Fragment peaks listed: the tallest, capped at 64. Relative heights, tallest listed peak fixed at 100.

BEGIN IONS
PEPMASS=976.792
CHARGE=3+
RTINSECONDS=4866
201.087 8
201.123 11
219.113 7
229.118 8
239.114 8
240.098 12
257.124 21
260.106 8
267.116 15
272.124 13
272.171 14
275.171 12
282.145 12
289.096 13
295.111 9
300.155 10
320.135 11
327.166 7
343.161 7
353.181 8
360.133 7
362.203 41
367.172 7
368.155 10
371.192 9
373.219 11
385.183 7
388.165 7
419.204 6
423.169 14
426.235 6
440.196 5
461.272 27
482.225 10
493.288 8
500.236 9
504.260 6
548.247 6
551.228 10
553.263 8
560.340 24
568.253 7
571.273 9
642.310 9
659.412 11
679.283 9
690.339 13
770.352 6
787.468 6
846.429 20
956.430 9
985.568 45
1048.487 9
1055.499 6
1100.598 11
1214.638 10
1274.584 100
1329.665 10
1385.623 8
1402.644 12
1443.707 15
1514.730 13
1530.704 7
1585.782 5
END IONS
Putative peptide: EVAAEAAQGEVC[+57.0215]QAANDNDPTQVVVSGAK [very high, 99%]
PTMs: carbamidomethylation on C12
Molecular formula: C119H194N36O48S
Calculated mass: 2927.3567 Da
Matched intensity: 56%
Bond coverage: 20 of 28
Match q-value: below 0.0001
Source protein: Malonyl CoA-acyl carrier protein transacylase (fabD, Q5LR55)
Species: Ruegeria pomeroyi
Residues whose order the peaks leave open: E1-V2, Q8-E10, C12-Q13, P20-T21, G27-K29
Annotated peaks:
| m/z | ion |
|---|---|
| 275.171 | y3+ |
| 362.203 | y4+ |
| 461.272 | y5+ |
| 560.340 | y6+ |
| 659.412 | y7+ |
| 787.468 | y8+ |
| 985.568 | y10+ |
| 493.288 | y10++ |
| 1100.598 | y11+ |
| 1214.638 | y12+ |
| 1329.665 | y13+ |
| 1443.707 | y14+ |
| 1585.782 | y16+ |
| 229.118 | b2+ |
| 300.155 | b3+ |
| 371.192 | b4+ |
| 500.236 | b5+ |
| 571.273 | b6+ |
| 642.310 | b7+ |
| 956.430 | b10+ |
| 1055.499 | b11+ |
| 282.145 | b3-H2O+ |
| 353.181 | b4-H2O+ |
| 482.225 | b5-H2O+ |
| 553.263 | b6-H2O+ |
| 201.123 | a2+ |
| 201.087 | int(AE) |
| 257.124 | int(AQG) |
| 260.106 | int(VC[+57.0215]) |
| 272.124 | int(AAE) |
| 289.096 | int(C[+57.0215]Q) |
| 327.166 | int(PTQ) |
| 343.161 | int(AAEA) |
| 360.133 | int(C[+57.0215]QA) |
| 385.183 | int(QAAN) |
| 388.165 | int(VC[+57.0215]Q) |
| 426.235 | int(PTQV) |
Further peaks fit a co-eluting peptide: YMQQQPESDGVWMTPR (2+, m/z 976.94): y2+ 272.171, b2+ 295.111, y3+ 373.219, b3+ 423.169, y4+ 504.260, b4+ 551.228, b5+ 679.283, y5+ 690.339, y7+ 846.429, y9+ 1048.487, y11+ 1274.584, y12+ 1402.644, y13+ 1530.704

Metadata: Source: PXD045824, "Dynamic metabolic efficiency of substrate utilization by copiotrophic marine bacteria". The study covers Alteromonas macleodii and Ruegeria pomeroyi DSS-3. Recorded for this sample: strain: DSS-3; material: cells; medium: glucose + acetate. Enzymatic digestion was performed using trypsin. The measurements were made on Orbitrap Fusion.